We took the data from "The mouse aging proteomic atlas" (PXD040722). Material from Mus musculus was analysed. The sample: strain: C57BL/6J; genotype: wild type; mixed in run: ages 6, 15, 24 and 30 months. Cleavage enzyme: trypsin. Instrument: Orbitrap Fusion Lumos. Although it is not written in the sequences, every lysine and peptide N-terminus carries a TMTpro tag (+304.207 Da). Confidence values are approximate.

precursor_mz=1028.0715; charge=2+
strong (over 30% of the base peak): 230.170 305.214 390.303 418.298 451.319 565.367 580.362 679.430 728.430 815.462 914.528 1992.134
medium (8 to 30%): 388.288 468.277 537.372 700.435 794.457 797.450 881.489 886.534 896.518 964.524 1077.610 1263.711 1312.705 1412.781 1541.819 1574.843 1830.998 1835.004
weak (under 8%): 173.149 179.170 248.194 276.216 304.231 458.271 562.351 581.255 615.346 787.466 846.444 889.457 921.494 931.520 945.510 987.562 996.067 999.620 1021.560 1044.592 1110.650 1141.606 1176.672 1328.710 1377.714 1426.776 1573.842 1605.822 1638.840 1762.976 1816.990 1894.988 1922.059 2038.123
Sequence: LFYSVLM[Oxidation]SDVEK
Chance of being right: 99%
Other possibilities: -
Modified residues: oxidation on M7 | Formula: C82[13C]14H153N15[15N]4O27S | Calculated mass: 2054.1255 Da | Error: +1.4 ppm | Matched intensity: 70% | Cleavages seen: 10 of 11 | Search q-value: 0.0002 | Protein match: NADP-dependent malic enzyme (Me1, P06801) | Position in protein: 85-96 | Protein's organism: Mus musculus | Precursor neutral mass: 2054.128 Da
Peak assignments:
* 305.214 = whole tag
* 390.303 = a1
* 418.298 = b1
* 451.319 = y1
* 537.372 = a2
* 562.351 = y2-H2O
* 565.367 = b2
* 580.362 = y2
* 679.430 = y3
* 700.435 = a3
* 728.430 = b3
* 787.466 = a4
* 794.457 = y4
* 797.450 = b4-H2O
* 815.462 = b4
* 881.489 = y5
* 886.534 = a5
* 896.518 = b5-H2O
* 914.528 = b5
* 964.524 = y6-CH4SO
* 996.067 = p-CH4SO²⁺
* 1077.610 = y7-CH4SO
* 1110.650 = b7-CH4SO
* 1141.606 = y7
* 1176.672 = y8-CH4SO
* 1263.711 = y9-CH4SO
* 1312.705 = b9-CH4SO
* 1426.776 = y10-CH4SO
* 1573.842 = y11-CH4SO